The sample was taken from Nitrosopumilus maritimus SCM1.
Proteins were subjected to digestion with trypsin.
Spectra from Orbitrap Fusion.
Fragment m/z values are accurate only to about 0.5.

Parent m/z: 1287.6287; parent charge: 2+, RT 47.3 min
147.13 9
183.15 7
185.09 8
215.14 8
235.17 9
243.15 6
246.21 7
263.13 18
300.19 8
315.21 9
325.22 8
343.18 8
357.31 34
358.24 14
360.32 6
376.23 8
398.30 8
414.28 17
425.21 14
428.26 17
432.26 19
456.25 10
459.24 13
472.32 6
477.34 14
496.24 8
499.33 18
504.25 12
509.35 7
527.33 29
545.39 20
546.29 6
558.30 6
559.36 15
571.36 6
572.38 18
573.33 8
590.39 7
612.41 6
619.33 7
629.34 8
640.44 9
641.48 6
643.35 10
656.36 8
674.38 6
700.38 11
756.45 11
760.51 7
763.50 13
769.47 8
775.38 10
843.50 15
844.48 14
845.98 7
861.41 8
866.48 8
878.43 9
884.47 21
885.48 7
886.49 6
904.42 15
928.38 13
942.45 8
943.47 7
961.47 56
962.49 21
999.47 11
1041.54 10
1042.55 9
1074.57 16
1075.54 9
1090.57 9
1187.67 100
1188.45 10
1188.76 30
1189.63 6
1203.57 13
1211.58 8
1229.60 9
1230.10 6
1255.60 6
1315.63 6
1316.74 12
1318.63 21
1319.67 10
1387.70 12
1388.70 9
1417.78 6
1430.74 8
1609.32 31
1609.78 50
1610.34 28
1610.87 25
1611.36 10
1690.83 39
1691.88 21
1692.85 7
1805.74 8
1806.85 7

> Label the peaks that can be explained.
147.13: y1 +K | 246.21: y2 +V | 432.26: y3 +W | 545.39: y4 +I | 763.50: y6 +AF | 878.43: y7 +D | 1090.57: y9 +PD | 1187.67: y10 +P | 1316.74: y11 +E | 1430.74: y12 +N | 1690.83: y14 +PY | 845.98: y14++ | 1805.74: y15 +D | 185.09: b2 +AI | 428.26: b5 +EGG | 527.33: b6 +V | 640.44: b7 +L | 769.47: b8 +E | 884.47: b9 +D | 1387.70: b13 | 414.28: y3-H2O | 674.38: y5-H2O | 861.41: y7-NH3 | 509.35: b6-H2O | 866.48: b9-H2O | 343.18: a4 | 499.33: a6 | 612.41: a7 | 546.29: y4 isotope | 885.48: b9 isotope | 1388.70: b13 isotope | 1691.88: y14 isotope | 1806.85: y15 isotope

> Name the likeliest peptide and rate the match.
AIEGGVLEDPYNEPPDDAFIWVK - 0.99